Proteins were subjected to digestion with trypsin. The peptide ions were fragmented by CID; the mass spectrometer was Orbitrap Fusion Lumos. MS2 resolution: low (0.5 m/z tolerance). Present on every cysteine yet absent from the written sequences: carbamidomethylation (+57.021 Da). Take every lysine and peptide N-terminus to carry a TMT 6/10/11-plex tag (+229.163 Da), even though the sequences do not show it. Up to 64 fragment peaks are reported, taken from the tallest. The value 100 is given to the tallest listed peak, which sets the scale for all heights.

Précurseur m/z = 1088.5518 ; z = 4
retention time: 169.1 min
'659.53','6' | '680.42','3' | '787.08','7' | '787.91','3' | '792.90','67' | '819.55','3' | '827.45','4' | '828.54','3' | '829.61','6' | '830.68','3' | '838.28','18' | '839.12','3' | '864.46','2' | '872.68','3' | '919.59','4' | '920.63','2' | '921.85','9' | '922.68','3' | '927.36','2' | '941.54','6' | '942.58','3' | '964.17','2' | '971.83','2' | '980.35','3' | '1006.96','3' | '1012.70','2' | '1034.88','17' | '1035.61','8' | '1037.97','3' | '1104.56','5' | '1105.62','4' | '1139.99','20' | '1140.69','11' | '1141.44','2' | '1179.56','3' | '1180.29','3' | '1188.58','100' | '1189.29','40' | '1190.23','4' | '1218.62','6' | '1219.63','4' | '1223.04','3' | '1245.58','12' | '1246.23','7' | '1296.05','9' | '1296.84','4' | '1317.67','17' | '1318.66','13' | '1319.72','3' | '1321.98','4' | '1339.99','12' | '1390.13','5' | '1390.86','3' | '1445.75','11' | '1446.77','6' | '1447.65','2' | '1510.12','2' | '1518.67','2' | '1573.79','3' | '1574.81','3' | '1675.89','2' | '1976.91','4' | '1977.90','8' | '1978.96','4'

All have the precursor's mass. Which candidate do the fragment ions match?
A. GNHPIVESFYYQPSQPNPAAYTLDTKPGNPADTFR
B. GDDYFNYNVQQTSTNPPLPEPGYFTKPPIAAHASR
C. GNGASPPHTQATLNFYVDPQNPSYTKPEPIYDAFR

GDDYFNYNVQQTSTNPPLPEPGYFTKPPIAAHASR, labeled B. Matched b and y ions by option: 9 for A, 22 for B and 9 for C.

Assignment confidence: 99%
Fragment annotation:
- 1188.58: y20++
- 792.90: y20+++
- 1139.99: y19++
- 838.28: b12++
- 1034.88: y17++
- 1317.67: b9
- 1318.66: b9 M+1
- 1245.58: y21++
- 1445.75: b10
- 921.85: y15++
- 1296.05: y22++
- 941.54: b6
- 1446.77: b10 M+1
- 1218.62: b8
- 1104.56: b7
- 827.45: b5
- 1976.91: b15
- 1219.63: b8 M+1
- 1105.62: b7 M+1
- 919.59: y9
- 1574.81: b11 M+1
- 1573.79: b11
- 680.42: b4
- 828.54: b5 M+1
- 942.58: b6 M+1
- 920.63: y9 M+1